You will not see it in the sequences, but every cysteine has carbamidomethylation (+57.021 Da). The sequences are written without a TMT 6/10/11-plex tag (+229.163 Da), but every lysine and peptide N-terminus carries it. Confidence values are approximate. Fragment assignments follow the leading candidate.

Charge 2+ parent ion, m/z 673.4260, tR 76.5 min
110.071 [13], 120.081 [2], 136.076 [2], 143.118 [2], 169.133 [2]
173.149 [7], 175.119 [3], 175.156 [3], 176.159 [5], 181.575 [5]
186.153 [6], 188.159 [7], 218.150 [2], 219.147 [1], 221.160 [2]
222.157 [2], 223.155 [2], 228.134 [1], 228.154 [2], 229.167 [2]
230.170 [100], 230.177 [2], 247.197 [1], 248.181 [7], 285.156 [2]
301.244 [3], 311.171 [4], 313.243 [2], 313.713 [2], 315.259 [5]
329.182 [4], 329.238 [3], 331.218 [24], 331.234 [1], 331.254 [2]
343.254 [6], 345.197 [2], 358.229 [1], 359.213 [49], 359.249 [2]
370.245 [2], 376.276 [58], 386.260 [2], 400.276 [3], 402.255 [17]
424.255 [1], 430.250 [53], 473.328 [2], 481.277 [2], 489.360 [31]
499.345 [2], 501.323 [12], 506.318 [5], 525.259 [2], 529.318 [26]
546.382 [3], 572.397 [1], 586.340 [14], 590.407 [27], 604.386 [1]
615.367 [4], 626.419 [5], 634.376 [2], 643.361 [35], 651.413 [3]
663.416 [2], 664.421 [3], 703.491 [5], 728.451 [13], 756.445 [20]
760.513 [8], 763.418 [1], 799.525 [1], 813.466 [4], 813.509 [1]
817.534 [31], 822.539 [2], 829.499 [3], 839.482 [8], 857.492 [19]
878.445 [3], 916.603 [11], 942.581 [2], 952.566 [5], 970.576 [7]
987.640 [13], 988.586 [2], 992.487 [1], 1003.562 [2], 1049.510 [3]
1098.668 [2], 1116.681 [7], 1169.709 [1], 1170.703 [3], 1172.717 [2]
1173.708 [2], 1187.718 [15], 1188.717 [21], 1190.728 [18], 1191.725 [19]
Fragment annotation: y1 = 376.276; y2 = 489.360; y3 = 590.407; y4 = 703.491; y5 = 760.513; y6 = 817.534; y7 = 916.603; y8 = 987.640; b1 = 359.213; b2 = 430.250; b3 = 529.318; b4 = 586.340; b5 = 643.361; b6 = 756.445; b7 = 857.492; b8 = 970.576; y1-NH3 = 359.249; y3-H2O = 572.397; y6-H2O = 799.525; b7-H2O = 839.482; b8-H2O = 952.566; a1 = 331.218; a2 = 402.255; a3 = 501.323; a5 = 615.367; a6 = 728.451; a7 = 829.499; a8 = 942.581; parent-H2O++ = 664.421; internal-AVG = 228.134; internal-AVGG = 285.156; internal-GGIT = 329.182; cleaved tag = 230.170
Best hit: EAVGGITIK - 0.99
Monoisotopic mass: 1344.8382 Da
Share of listed intensity explained: 70%
Bonds covered: 8 of 8
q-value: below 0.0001
From protein: Metabotropic glutamate receptor 5 (Grm5, Q3UVX5)
Measured neutral mass: 1344.837 Da

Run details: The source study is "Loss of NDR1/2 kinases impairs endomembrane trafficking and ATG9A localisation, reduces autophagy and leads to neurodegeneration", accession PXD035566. The material is from Mus musculus. The sample: strain: C57BL/6J background; material: hippocampus; time: postnatal day 20; extract: total proteome (phospho-enrichment flow-through), high-pH reversed-phase fraction; tmt mix: 5 control and 5 Ndr1/2 double knockout hippocampi; fraction: high-pH fraction 4. The sample was digested using trypsin. Note that the data were acquired on Orbitrap Eclipse with HCD fragmentation.